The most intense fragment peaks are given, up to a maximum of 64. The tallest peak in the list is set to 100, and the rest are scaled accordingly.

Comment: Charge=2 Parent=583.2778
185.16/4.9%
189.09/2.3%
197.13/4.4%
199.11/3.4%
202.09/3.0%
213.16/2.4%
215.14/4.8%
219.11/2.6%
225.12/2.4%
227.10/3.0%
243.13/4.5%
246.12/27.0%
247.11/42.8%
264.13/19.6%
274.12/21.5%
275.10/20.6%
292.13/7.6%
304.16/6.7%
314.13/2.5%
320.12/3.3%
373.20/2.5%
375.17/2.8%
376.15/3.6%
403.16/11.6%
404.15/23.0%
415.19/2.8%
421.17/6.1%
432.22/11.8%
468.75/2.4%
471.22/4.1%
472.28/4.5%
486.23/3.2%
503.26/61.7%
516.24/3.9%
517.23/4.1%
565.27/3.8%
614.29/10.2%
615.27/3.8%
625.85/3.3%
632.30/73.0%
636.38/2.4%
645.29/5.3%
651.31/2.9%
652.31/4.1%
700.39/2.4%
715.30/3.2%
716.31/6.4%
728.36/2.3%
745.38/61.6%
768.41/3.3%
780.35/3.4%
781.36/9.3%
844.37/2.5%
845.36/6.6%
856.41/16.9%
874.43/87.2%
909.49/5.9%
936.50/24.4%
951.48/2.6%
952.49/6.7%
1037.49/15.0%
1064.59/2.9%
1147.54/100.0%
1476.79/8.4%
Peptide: QYELEAQER [very high]
Mods: none | Molecular formula: C49H76N14O19 | Mass error: -0.1 ppm | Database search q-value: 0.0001 | From protein: Protein GIR2 (GIR2, Q03768) | Location: 170-178 | Organism: Saccharomyces cerevisiae | Observed mass: 1164.541 Da | Order not fixed by the main ion series: E8-R9
Identified fragments:
- int EL-CO, 215.14
- int EL-H2O, 225.12
- int EL, 243.13
- a(2), 264.13
- b(2)-H2O, 274.12
- b(2)-NH3, 275.10
- b(2), 292.13
- y(2), 304.16
- y(6)^2, 373.20
- b(3)-H2O, 403.16
- b(3)-NH3, 404.15
- y(3)-NH3, 415.19
- b(3), 421.17
- y(3), 432.22
- y(4)-NH3, 486.23
- y(4), 503.26
- b(4)-H2O, 516.24
- b(4)-NH3, 517.23
- y(5)-H2O, 614.29
- y(5)-NH3, 615.27
- y(5), 632.30
- b(5)-H2O, 645.29
- y(6)-NH3, 728.36
- y(6), 745.38
- y(7)-H2O, 856.41
- y(7), 874.43
- y(8), 1037.49

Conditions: Source species: Saccharomyces cerevisiae. Recorded for this sample: material: affinity pull-down eluate. Protease used: trypsin. Instrument = Orbitrap Fusion Lumos. Multiply charged fragments may be listed at their singly charged m/z, since the data were charge-deconvoluted.